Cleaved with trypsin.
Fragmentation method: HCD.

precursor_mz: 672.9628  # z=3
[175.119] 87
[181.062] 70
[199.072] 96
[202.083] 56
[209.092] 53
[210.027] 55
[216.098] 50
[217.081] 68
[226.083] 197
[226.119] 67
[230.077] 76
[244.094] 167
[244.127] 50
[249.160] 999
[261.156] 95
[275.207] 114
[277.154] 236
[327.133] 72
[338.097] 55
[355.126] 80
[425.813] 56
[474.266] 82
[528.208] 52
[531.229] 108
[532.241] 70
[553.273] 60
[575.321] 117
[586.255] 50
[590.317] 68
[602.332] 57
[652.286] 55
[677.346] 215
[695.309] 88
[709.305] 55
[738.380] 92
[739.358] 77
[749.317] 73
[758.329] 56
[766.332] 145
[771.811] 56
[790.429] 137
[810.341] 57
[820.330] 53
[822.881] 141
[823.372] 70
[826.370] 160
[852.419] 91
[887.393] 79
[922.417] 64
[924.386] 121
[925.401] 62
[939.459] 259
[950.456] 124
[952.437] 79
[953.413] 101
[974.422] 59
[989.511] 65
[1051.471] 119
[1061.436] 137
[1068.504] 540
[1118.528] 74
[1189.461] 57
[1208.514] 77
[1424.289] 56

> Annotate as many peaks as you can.
175.119: y1
216.098: a2
226.083: b2-18
244.094: b2
355.126: b3-18
531.229: y8^2+
532.241: y4
586.255: y9-18^2+
695.309: y5
709.305: y11^2+
766.332: y12^2+
810.341: y6
822.881: y13^2+
887.393: y14^2+
924.386: y7
1061.436: y8

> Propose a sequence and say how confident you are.
ENEINDIQHNDYENNR, 99%
Likely co-fragmented peptide: NKETYDSNLC[Carbamidomethyl]ISEADKK, 3+, precursor 672.32. Ions: y2 275.207, y5 590.317, y6 677.346, y7 790.429, y8 950.456